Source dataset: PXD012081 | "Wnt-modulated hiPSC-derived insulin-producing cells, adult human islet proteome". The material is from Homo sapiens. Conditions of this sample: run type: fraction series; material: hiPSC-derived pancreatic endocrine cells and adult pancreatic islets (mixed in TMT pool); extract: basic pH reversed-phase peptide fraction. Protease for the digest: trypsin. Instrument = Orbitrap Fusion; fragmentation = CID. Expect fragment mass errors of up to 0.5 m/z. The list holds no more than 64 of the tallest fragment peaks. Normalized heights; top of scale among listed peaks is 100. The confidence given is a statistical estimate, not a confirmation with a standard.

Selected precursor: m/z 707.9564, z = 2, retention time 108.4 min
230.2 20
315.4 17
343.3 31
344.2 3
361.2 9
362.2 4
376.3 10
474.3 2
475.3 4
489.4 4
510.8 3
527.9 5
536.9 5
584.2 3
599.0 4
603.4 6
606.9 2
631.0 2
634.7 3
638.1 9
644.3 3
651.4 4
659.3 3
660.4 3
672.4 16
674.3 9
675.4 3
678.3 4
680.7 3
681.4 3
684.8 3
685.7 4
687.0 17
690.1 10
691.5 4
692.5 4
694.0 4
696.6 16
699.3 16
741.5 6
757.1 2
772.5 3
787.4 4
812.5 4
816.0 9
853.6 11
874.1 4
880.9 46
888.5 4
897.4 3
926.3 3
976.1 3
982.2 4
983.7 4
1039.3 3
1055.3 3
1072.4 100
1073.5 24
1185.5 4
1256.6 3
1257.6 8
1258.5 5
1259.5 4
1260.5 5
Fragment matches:
343.3 b1+
315.4 a1+
699.3 prec-H2O++
376.3 y1+
674.3 y4+
603.4 y3+
741.5 b5+
536.9 y8++
489.4 y2+
787.4 y5+
812.5 b6+
675.4 y4+ 13C
Ranking:
1. (tmt)-IPSTLANLK(tmt) (almost certain)
Modifications: a TMT 6/10/11-plex tag on the N-terminus and a TMT 6/10/11-plex tag on K9; Elemental formula: C59[13C]8H117N13[15N]2O17; Calculated mass: 1413.8961 Da; Precursor mass error: +1.5 ppm; Intensity explained: 21%; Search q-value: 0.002; Protein: DNA transposase THAP9 (THAP9, Q9H5L6); Residues: 461-469; Organism: Homo sapiens; Precursor neutral mass: 1413.898 Da